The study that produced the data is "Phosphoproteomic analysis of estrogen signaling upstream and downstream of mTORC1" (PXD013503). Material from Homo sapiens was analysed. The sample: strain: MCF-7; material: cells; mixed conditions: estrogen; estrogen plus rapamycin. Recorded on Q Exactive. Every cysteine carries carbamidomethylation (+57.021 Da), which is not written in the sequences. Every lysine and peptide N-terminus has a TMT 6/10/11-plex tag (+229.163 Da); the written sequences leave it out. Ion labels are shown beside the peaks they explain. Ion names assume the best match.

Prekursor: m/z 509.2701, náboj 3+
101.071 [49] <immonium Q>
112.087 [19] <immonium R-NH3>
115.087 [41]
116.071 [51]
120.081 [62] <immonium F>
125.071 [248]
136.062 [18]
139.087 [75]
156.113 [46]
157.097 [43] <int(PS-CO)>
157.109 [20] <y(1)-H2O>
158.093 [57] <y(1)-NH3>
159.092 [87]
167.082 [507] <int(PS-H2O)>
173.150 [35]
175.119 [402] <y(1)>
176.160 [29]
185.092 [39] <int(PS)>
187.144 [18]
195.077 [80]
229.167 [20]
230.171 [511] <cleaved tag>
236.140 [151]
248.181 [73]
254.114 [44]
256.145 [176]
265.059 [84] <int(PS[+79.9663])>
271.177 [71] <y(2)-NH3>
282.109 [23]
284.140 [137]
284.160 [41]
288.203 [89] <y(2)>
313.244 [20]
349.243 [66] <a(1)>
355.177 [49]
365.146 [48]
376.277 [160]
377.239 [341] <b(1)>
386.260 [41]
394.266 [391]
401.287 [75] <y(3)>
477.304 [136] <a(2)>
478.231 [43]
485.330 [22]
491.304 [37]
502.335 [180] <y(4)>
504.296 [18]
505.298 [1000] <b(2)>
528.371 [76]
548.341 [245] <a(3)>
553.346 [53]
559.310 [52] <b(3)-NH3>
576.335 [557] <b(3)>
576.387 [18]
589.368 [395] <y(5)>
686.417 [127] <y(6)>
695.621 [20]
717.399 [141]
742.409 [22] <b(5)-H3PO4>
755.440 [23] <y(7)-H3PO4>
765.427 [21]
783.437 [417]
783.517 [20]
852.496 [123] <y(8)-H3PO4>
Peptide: FQAPS[+79.9663]PSTLLR
Est. probability: 99%
Formula: C63[13C]4H110N16[15N]O21P
Calculated monoisotopic mass: 1524.7904 Da
Precursor error: -1.3 ppm
Explained intensity: 64%
Organism: Homo sapiens
Neutral mass: 1524.788 Da
Stretches of unproven order: P4-S5